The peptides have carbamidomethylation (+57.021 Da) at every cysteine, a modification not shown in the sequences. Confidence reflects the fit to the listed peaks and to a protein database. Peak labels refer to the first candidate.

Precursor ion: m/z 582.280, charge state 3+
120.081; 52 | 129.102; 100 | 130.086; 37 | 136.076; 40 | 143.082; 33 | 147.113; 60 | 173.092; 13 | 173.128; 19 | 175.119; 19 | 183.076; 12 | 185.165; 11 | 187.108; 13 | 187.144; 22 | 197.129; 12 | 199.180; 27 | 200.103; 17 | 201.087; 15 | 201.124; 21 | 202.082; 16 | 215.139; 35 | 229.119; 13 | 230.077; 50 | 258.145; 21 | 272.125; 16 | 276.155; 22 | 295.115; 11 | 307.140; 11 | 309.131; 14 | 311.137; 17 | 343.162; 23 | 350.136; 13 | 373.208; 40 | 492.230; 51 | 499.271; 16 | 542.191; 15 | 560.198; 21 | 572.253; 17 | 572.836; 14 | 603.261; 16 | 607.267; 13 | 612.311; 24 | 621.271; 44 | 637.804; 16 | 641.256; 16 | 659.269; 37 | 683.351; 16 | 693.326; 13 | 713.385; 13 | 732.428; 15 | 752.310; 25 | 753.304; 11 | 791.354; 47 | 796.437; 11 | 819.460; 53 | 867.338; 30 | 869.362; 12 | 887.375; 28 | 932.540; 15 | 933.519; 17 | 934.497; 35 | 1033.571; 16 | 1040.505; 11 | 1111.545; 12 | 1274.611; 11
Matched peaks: 129.10: y1-H2O, 130.09: y1-NH3, 136.08: Imm-Y, 143.08: b2, 147.11: y1, 201.12: y2-NH3, 272.13: b3, 343.16: b4, 350.14: int. YAD, 612.31: y5, 637.80: y11(2+), 683.35: y6, 693.33: y12-NH3(2+), 791.35: b15-NH3(2+), 796.44: y7, 1040.51: y9, 1111.55: y10, 1274.61: y11
Candidate sequences:
1) AAEAQYADELAQHEAK | high
Molecular formula: C74H113N21O28
Calculated mass: 1743.8064 Da
Backbone bonds with an ion: 10 of 15
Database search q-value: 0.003
Source protein: Heat-shock protein (GL50803_0016412, A8BQB8)
Residues: 560-575
Residues whose order the peaks leave open: D8-E9, Q12-A15

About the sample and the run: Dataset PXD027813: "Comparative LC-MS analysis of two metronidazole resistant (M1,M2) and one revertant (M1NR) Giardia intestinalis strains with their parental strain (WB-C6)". The analysed material came from Giardia lamblia ATCC 50803. The sample: material: trophozoite cells; medium: TYI-S-33; strain: WB-C6; genotype: parental, metronidazole sensitive. The digest was prepared with trypsin. The fragmentation method was HCD, and the measurements were made on Q Exactive Plus.